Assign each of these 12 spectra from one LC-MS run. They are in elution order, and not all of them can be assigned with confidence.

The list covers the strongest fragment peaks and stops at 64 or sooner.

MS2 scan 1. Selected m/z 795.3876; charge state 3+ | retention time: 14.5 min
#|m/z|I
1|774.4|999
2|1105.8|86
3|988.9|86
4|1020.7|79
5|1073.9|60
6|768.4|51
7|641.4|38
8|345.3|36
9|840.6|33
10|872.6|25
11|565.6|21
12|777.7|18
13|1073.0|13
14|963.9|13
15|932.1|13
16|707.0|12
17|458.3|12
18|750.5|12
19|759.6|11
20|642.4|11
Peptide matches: {"(tmt)-DPAQPM(ox)SPGEATQSGARPADR": "90%"}
Modified residues: a TMT 6/10/11-plex tag on the N-terminus and oxidation on M6
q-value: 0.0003
Precursor neutral mass: 2383.141 Da
Interpreted peaks: 345.3 b1, 458.3 y4, 565.6 y11++, 641.4 b4, 642.4 b4 isotope, 872.6 y17++, 1020.7 y20++, 1105.8 b20++

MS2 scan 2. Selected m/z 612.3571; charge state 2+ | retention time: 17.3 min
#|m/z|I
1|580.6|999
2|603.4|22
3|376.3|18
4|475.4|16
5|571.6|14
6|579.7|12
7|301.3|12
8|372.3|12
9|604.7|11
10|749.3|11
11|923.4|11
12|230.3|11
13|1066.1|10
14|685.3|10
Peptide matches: {"(tmt)-AATM(ox)EVK(tmt)": "90%"}
Modified residues: a TMT 6/10/11-plex tag on the N-terminus, oxidation on M4 and a TMT 6/10/11-plex tag on K7
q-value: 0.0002
Precursor neutral mass: 1222.700 Da
Interpreted peaks: 301.3 b1, 372.3 b2, 376.3 y1, 475.4 y2

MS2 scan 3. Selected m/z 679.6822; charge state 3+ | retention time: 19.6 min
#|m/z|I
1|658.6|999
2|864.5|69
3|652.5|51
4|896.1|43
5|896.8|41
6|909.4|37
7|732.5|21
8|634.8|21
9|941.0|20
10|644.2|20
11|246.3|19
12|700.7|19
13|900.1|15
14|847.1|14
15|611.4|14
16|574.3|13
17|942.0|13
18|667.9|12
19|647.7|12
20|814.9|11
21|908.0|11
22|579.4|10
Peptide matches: {"(tmt)-DM(ox)NEK(tmt)ELEAQEAR": "90%"}
Modified residues: a TMT 6/10/11-plex tag on the N-terminus, oxidation on M2 and a TMT 6/10/11-plex tag on K5
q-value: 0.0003
Precursor neutral mass: 2036.025 Da
Interpreted peaks: 658.6 b7-H2O++, 732.5 b8++, 896.8 b11++

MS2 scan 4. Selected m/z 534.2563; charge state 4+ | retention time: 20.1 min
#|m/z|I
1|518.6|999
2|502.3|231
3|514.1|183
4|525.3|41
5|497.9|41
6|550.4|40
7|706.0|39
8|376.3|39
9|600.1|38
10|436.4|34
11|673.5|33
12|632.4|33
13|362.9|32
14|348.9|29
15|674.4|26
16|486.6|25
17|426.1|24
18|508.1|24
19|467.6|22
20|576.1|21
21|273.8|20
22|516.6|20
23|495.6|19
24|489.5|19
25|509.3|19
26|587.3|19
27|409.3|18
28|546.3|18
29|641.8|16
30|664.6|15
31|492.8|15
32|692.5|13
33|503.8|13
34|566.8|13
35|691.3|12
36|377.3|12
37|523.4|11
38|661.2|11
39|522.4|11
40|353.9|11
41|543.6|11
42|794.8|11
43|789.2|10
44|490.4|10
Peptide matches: {"(tmt)-QQTHM(ox)LDVM(ox)QDHFSR": "99%"}
Modified residues: a TMT 6/10/11-plex tag on the N-terminus, oxidation on M5 and oxidation on M9
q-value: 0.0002
Precursor neutral mass: 2132.996 Da
Interpreted peaks: 273.8 y4++, 362.9 b4++, 436.4 b5++, 518.6 y8++, 632.4 y10++, 673.5 b9++, 706.0 y11++

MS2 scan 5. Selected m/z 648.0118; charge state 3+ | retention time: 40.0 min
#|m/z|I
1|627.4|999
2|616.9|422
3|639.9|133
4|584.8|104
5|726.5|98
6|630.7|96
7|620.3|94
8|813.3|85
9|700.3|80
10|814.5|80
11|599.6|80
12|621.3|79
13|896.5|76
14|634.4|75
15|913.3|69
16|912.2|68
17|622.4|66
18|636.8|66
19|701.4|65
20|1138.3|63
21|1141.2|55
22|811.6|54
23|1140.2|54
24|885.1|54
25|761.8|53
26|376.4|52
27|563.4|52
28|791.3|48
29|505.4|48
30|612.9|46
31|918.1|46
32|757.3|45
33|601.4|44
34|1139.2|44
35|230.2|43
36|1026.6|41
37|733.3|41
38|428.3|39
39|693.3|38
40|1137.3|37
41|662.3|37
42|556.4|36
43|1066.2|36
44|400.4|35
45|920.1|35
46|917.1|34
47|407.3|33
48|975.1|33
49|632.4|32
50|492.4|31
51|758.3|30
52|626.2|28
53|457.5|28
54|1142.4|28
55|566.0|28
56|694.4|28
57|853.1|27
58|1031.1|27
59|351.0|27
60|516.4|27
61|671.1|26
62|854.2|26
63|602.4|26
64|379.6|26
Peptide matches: {"(tmt)-QENVLVIC(cam)HQAVM(ox)R": "90%"}
Modified residues: a TMT 6/10/11-plex tag on the N-terminus, carbamidomethylation on C8 and oxidation on M13
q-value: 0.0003
Precursor neutral mass: 1941.014 Da
Interpreted peaks: 584.8 b8-H2O++ or b8-NH3++, 601.4 b3, 620.3 y5, 700.3 b4, 757.3 y6, 813.3 b5

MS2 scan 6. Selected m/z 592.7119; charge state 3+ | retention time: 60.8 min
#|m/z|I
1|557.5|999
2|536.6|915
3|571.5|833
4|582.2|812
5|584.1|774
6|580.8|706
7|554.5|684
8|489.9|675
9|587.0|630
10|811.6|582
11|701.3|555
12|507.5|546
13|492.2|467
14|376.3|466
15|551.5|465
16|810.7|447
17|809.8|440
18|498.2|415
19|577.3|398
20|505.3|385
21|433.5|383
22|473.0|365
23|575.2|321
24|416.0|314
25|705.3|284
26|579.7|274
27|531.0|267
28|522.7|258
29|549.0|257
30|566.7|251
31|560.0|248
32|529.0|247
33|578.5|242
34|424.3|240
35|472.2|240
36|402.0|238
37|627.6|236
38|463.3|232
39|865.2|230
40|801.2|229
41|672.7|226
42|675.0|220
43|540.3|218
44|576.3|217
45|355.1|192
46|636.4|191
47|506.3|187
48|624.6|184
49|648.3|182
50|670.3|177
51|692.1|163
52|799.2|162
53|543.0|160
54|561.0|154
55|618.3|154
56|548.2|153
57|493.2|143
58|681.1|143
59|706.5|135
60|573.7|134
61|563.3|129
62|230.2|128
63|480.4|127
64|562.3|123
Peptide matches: {"(tmt)-K(tmt)GSVLQSIEK(tmt)": "99%"}
Modified residues: a TMT 6/10/11-plex tag on the N-terminus, a TMT 6/10/11-plex tag on K1 and a TMT 6/10/11-plex tag on K10
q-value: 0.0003
Precursor neutral mass: 1775.114 Da
Interpreted peaks: 376.3 y1, 416.0 b4++, 472.2 b5++, 505.3 y2, 536.6 b6++, 566.7 y8++, 579.7 b7++, 618.3 y3, 636.4 b8++, 701.3 b9++, 705.3 y4, 706.5 y4 isotope

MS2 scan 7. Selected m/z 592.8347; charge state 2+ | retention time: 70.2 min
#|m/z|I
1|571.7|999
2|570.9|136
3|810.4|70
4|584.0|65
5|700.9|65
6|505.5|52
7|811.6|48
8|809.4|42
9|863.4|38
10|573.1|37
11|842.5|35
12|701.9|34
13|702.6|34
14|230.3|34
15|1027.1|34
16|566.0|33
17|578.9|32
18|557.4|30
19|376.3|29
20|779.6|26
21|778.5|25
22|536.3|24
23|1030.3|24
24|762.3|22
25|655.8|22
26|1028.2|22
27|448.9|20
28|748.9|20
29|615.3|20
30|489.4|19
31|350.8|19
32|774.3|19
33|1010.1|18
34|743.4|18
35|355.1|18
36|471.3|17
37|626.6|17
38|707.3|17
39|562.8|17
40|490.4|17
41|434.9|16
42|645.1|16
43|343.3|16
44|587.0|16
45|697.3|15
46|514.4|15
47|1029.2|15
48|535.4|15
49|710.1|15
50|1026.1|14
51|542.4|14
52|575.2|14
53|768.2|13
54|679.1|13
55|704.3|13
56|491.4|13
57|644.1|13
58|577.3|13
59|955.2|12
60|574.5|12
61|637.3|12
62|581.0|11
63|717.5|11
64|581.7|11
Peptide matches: {"(tmt)-LGNTFTFR": "90%"}
Modified residues: a TMT 6/10/11-plex tag on the N-terminus
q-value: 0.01
Precursor neutral mass: 1183.655 Da
Interpreted peaks: 584.0 precursor-H2O++, 762.3 b5, 842.5 y7, 863.4 b6

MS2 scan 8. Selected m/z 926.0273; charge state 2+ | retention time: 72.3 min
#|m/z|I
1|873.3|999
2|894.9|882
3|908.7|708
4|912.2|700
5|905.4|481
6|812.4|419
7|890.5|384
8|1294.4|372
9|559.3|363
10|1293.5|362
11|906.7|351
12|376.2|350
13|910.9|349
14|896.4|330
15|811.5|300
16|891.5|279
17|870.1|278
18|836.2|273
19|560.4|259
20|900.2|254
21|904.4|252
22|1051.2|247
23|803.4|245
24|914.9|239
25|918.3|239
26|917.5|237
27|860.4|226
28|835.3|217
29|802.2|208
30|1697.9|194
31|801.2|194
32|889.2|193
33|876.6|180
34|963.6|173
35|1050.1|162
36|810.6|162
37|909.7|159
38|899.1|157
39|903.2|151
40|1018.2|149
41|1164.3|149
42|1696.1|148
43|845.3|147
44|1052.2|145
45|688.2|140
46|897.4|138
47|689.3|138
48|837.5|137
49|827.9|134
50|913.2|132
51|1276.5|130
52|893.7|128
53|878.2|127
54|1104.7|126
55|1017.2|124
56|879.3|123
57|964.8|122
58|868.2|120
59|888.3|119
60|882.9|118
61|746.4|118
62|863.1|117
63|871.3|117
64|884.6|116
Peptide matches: {"(tmt)-TLDELSQGTTTVK(tmt)": "90%"}
Modified residues: a TMT 6/10/11-plex tag on the N-terminus and a TMT 6/10/11-plex tag on K13
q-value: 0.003
Precursor neutral mass: 1850.040 Da
Interpreted peaks: 376.2 y1, 559.3 b3, 688.2 b4, 801.2 b5, 835.3 y6, 888.3 b6, 963.6 y7

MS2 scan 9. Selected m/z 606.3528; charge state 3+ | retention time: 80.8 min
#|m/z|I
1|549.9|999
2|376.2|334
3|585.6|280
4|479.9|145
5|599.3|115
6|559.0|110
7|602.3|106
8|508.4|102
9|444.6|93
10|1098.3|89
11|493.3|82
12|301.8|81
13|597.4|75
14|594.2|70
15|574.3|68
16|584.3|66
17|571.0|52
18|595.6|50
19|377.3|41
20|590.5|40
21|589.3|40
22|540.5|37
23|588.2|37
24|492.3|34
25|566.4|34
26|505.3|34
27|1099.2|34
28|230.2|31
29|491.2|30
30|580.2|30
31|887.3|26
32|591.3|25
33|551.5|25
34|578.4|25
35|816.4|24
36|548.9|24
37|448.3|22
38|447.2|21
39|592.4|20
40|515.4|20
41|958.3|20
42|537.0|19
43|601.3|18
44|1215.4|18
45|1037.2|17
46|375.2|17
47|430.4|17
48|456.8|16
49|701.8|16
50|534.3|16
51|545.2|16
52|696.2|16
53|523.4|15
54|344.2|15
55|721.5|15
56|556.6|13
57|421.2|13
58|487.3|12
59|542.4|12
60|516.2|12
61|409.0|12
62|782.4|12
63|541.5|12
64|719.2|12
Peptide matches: {"(tmt)-ISDTGLAAGTVPEK(tmt)": "99%"}
Modified residues: a TMT 6/10/11-plex tag on the N-terminus and a TMT 6/10/11-plex tag on K14
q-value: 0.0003
Precursor neutral mass: 1816.037 Da
Interpreted peaks: 301.8 y3++, 376.2 y1, 377.3 y1 isotope, 444.6 b7++, 479.9 b8++, 492.3 y8-H2O++, 505.3 y2, 508.4 b9++, 548.9 y9-H2O++, 549.9 b10-H2O++, 559.0 b10++, 584.3 y3-H2O, 599.3 b11-H2O++, 602.3 y3, 816.4 b6

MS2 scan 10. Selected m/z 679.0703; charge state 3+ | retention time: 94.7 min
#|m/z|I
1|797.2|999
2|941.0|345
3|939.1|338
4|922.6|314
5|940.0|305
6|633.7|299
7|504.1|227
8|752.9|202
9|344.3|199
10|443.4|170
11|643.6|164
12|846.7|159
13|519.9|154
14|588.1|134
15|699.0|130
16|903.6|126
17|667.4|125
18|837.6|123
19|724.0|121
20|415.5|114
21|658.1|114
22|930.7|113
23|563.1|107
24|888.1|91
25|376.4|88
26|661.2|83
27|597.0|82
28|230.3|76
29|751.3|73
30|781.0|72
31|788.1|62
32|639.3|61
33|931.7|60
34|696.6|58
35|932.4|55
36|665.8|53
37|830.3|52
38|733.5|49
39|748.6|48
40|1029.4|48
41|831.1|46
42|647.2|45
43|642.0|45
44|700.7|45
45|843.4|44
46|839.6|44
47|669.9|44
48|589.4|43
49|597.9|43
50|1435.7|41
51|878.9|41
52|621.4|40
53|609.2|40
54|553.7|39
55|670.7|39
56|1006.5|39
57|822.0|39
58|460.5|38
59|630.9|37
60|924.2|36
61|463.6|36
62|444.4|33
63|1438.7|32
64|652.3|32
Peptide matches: {"(tmt)-NVPVGFGESWK(tmt)K(tmt)": "99%"}
Modified residues: a TMT 6/10/11-plex tag on the N-terminus, a TMT 6/10/11-plex tag on K11 and a TMT 6/10/11-plex tag on K12
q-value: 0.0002
Precursor neutral mass: 2034.189 Da
Interpreted peaks: 344.3 b1, 376.4 y1, 415.5 a2, 443.4 b2, 444.4 b2 isotope, 504.1 y4++, 588.1 y6-H2O++, 597.0 y6++, 621.4 b4-H2O, 639.3 b4, 696.6 b5, 699.0 y8++, 733.5 y2, 748.6 y9++, 788.1 y10-H2O++, 797.2 y10++, 837.6 y11-H2O++, 843.4 b6, 846.7 y11++

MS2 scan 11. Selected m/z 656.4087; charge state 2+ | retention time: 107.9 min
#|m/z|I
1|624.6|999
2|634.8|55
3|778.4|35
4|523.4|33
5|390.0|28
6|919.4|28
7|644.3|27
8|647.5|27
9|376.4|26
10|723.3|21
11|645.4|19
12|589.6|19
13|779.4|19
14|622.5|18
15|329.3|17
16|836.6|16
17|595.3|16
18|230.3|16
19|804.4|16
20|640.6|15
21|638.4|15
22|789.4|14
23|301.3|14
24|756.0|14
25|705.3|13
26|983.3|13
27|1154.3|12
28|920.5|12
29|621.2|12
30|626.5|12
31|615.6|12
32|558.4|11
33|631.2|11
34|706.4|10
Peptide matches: {"(tmt)-VFLAEFK(tmt)": "65%", "(tmt)-VM(ox)LTVFK(tmt)": "15%", "anything else": "20%"}
Precursor neutral mass: 1310.803 Da
Interpreted peaks, taking the likeliest candidate: 376.4 y1, 523.4 y2, 647.5 precursor-H2O++

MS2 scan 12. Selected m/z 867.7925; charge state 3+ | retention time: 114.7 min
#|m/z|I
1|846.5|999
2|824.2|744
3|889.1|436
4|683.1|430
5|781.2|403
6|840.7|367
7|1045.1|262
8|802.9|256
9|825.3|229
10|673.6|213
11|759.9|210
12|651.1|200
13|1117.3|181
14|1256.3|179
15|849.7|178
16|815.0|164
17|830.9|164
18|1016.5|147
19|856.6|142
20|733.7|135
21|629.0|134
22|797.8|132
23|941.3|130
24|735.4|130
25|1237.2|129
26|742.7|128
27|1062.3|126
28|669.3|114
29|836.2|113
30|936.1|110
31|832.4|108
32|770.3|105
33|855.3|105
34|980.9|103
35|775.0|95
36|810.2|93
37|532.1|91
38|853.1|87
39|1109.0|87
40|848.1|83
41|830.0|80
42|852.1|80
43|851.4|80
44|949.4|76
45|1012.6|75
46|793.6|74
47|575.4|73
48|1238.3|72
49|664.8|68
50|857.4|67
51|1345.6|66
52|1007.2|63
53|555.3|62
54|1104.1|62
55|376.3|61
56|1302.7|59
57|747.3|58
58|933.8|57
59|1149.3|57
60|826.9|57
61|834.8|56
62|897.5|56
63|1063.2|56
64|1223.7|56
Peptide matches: {"(tmt)-AM(ox)EGIFIK(tmt)PSVEPSAGHDEL": "99%"}
Modified residues: a TMT 6/10/11-plex tag on the N-terminus, oxidation on M2 and a TMT 6/10/11-plex tag on K8
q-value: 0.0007
Precursor neutral mass: 2600.356 Da
Interpreted peaks: 376.3 y3, 683.1 b8++, 747.3 b5, 775.0 b10++, 781.2 b18+++, 797.8 y13++, 824.2 b19+++ or b11++, 889.1 b12++, 980.9 b14++, 1016.5 b15++, 1045.1 b16++

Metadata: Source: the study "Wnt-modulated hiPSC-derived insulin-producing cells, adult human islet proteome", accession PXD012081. The biological source of the sample is Homo sapiens. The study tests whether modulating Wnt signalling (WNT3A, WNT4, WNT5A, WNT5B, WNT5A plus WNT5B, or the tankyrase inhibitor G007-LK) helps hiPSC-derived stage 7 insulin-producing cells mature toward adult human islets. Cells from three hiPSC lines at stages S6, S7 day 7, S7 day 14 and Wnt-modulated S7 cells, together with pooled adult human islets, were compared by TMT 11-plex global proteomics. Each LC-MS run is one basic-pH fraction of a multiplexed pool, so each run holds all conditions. Recorded for this sample: run type: fraction series; material: hiPSC-derived pancreatic endocrine cells and adult pancreatic islets (mixed in TMT pool); extract: basic pH reversed-phase peptide fraction. Cleaved with trypsin. Precursors were fragmented using CID; instrument: Orbitrap Fusion. MS2 resolution: low (0.5 m/z tolerance).